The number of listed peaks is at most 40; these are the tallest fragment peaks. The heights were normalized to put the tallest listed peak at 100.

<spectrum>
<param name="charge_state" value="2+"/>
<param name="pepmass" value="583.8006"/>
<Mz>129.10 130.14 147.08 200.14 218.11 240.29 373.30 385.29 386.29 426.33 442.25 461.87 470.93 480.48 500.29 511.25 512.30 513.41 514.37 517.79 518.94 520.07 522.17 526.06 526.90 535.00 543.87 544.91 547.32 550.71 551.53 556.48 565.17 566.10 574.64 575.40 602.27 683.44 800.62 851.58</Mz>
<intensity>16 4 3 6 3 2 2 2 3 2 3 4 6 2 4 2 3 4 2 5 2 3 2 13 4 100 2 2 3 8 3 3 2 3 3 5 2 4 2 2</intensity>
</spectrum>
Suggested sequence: AAGGATPKKS(ph)AK (prob. 80%) or AAGGAT(ph)PKKSAK (prob. 15%)
Protein: Histone H1.2 (H1-2, P16403)
Peak labels, taking the likeliest candidate: 129.10 [y1-H2O] | 147.08 [y1] | 218.11 [y2] | 385.29 [y3] | 426.33 [b10-H3PO4^2+] | 461.87 [b11-H3PO4^2+] | 526.06 [b7] | 526.90 [b7 iso1] | 535.00 [p-H3PO4^2+] | 851.58 [b10-H3PO4]

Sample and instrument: Species of origin: Homo sapiens. The sample: material: fresh frozen brain tissue; clinical group: normal brain. Which instrument? Orbitrap Fusion Lumos. Expect fragment mass errors of up to 0.5 m/z.